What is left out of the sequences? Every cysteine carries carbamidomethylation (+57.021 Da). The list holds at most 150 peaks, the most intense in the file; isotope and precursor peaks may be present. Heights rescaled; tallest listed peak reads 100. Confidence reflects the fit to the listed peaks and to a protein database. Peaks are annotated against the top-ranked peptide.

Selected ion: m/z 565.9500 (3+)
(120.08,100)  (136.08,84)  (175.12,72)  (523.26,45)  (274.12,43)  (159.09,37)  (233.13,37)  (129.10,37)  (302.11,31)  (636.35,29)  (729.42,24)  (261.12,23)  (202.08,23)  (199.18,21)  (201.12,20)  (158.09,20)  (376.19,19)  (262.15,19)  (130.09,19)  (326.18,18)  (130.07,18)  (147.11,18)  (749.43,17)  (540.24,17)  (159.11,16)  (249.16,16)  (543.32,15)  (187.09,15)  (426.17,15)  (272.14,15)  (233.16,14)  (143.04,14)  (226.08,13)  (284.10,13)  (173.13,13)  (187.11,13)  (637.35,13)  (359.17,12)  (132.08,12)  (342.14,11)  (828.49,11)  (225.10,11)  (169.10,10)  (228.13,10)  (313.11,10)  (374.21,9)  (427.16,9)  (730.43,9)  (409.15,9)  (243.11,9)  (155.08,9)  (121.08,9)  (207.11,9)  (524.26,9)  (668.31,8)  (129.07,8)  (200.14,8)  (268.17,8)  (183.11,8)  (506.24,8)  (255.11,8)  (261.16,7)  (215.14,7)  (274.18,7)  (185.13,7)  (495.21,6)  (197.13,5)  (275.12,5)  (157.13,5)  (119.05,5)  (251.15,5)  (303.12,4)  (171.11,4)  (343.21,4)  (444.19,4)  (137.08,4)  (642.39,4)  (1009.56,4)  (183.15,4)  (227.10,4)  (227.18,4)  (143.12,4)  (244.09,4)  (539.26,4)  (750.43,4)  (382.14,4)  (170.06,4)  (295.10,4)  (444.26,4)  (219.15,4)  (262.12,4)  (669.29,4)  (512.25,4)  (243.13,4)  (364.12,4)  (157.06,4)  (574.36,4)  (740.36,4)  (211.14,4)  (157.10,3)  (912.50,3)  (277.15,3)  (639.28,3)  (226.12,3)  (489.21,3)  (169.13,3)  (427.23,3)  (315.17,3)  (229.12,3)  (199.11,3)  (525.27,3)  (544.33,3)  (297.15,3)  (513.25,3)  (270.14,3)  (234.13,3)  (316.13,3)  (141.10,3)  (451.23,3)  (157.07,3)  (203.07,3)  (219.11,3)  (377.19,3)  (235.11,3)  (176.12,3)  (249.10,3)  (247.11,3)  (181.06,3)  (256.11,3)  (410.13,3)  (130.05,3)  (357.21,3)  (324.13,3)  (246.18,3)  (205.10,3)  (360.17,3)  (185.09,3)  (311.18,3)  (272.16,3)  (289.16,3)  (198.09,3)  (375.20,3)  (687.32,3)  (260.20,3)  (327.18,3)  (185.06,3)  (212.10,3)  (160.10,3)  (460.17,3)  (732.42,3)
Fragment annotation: 120.08 -> imm. F; 121.08 -> imm. F isotope; 136.08 -> imm. Y; 137.08 -> imm. Y isotope; 158.09 -> y1-NH3; 175.12 -> y1; 176.12 -> y1 isotope; 225.10 -> b2-H2O; 226.08 -> b2-NH3; 243.11 -> b2; 272.14 -> y2-NH3; 289.16 -> y2; 297.15 -> int(SNI-H2O); 313.11 -> b3-NH3; 315.17 -> int(SNI); 316.13 -> int(NSN); 359.17 -> y3-NH3; 374.21 -> int(PYL); 376.19 -> y3; 377.19 -> y3 isotope; 426.17 -> b4-H2O; 427.16 -> b4-NH3; 444.19 -> b4; 506.24 -> y4-NH3; 523.26 -> y4; 524.26 -> y4 isotope; 525.27 -> y4 2nd isotope; 539.26 -> b5-H2O; 540.24 -> b5-NH3; 636.35 -> y5; 637.35 -> y5 isotope; 668.31 -> b6-H2O; 669.29 -> b6-NH3; 749.43 -> y6; 750.43 -> y6 isotope; 912.50 -> y7; 1009.56 -> y8
Top hit: QNSNIEPYLIFSNR with an M+1 precursor, fairly confident
Molecular formula: C75H115N21O24
Calculated monoisotopic mass: 1693.8424 Da
Explained intensity: 40%
Cleavages seen: 10 of 13
Protein match: Low-density lipoprotein receptor-related protein 2 (LRP2, P98164)
Location: 3193-3206
Measured neutral mass: 1694.828 Da (M+1 peak)

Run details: The sample was prepared from Homo sapiens. Experimental condition: material: urinary exosomes. Protein digestion was performed with trypsin. Fragmentation = HCD.